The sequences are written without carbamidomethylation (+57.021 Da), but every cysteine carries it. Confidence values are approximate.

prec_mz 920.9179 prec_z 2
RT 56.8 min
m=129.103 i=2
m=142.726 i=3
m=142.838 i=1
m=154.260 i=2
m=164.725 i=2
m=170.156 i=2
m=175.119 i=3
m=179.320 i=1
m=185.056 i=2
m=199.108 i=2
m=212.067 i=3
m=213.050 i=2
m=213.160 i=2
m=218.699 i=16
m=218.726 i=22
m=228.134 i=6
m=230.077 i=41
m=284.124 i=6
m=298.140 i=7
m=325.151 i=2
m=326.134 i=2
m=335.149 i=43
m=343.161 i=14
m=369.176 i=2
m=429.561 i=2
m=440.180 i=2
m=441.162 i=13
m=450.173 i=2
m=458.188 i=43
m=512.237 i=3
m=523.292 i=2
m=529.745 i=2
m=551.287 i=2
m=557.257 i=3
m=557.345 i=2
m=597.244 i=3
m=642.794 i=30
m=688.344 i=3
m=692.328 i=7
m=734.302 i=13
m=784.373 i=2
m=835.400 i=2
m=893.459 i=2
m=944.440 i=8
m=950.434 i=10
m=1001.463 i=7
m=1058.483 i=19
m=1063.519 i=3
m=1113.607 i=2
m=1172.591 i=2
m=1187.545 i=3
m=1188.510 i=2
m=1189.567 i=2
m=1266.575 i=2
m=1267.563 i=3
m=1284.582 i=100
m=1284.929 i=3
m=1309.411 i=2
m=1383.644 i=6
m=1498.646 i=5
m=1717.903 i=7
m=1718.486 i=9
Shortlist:
1. DNLDVPEGGPIHFDCR, probability 99%
Calculated mass: 1839.8210 Da
Mass error: +0.1 ppm
Intensity explained: 74%
Bond coverage: 12 of 15
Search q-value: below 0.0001
Peak assignments:
- y1, 175.119
- y2, 335.149
- y3, 450.173
- y4, 597.244
- y5, 734.302
- y7, 944.440
- y8, 1001.463
- y9, 1058.483
- y9²⁺, 529.745
- y11, 1284.582
- y11²⁺, 642.794
- y12, 1383.644
- y12²⁺, 692.328
- b2, 230.077
- b3, 343.161
- b4, 458.188
- b5, 557.257
- y11-H2O, 1266.575
- b2-H2O, 212.067
- b2-NH3, 213.050
- b3-H2O, 325.151
- b3-NH3, 326.134
- b4-H2O, 440.180
- b4-NH3, 441.162
- int(NL), 228.134
- int(PEG), 284.124

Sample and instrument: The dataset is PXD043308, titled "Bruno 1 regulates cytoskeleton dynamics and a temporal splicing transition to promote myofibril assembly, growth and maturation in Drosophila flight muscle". The sample under study is from Drosophila melanogaster. Experimental condition: material: flight muscle. The protein sample was treated with trypsin for digestion. The measurements used Q Exactive HF as the mass spectrometer and HCD for fragmentation.